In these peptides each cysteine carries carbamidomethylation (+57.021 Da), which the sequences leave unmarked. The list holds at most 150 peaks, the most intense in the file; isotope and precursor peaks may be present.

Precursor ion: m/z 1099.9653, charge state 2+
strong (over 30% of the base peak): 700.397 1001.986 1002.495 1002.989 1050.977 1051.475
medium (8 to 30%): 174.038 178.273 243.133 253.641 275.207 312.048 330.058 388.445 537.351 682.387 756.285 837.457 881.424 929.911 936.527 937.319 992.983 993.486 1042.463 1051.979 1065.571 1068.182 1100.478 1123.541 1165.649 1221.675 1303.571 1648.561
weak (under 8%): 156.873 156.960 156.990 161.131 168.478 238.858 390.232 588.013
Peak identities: -
Putative peptide: unassigned
Measured neutral mass: 2197.916 Da

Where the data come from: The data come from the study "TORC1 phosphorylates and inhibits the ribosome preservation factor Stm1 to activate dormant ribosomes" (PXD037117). The study covers Saccharomyces cerevisiae and Homo sapiens. Sample conditions: extract: phosphopeptides (Fe(III)-IMAC enrichment). Data were collected on Orbitrap Fusion Lumos.